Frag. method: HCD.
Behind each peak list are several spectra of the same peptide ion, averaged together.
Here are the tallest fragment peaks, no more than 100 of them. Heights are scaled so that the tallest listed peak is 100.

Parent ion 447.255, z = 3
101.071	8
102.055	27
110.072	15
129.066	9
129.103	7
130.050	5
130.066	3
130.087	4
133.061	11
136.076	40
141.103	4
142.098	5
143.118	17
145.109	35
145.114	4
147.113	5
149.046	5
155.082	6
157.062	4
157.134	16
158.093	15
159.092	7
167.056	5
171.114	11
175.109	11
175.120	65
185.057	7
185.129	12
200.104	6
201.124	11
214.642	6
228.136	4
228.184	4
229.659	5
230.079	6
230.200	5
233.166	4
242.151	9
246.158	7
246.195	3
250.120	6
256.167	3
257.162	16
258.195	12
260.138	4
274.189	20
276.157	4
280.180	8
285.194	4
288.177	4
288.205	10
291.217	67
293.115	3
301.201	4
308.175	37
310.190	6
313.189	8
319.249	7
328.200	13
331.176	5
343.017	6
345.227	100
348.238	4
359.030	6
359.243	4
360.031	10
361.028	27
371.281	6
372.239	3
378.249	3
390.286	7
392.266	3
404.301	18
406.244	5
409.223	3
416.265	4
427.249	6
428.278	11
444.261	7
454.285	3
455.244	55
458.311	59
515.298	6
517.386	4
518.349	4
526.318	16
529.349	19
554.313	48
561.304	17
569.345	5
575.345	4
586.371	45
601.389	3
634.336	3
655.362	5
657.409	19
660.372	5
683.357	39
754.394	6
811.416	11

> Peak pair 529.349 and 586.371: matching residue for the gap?
gap=57.022; residue=glycine (G); residue mass=57.021

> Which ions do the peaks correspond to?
{"y1+": 175.120, "y2+": 274.189, "y3+": 345.227, "y4+": 458.311, "y4++": 229.659, "y5+": 529.349, "y6+": 586.371, "y7+": 657.409, "b1+": 308.175, "b2+": 455.244, "b3+": 554.313, "b4+": 683.357, "b5+": 754.394, "b6+": 811.416, "y1-NH3+": 158.093, "y2-NH3+": 257.162, "y3-NH3+": 328.200, "y6-NH3+": 569.345, "a1+": 280.180, "a2+": 427.249, "a3+": 526.318, "a4+": 655.362, "internal-AG-CO": 101.071, "internal-AG": 129.066, "internal-AV-CO": 143.118, "internal-AI-CO": 157.134, "internal-AV": 171.114, "internal-AI": 185.129, "internal-AGA": 200.104, "internal-GAI": 242.151, "internal-AIA": 256.167, "internal-AGAI": 313.189, "E immonium": 102.055, "Y immonium": 136.076, "intact tag": 145.109}

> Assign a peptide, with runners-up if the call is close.
[iTRAQ4plex]-YFVEAGAIAVR (99%)

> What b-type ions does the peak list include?
b1, b2, b3, b4, b5 and b6.

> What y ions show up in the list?
y1, y2, y3, y4, y5, y6 and y7.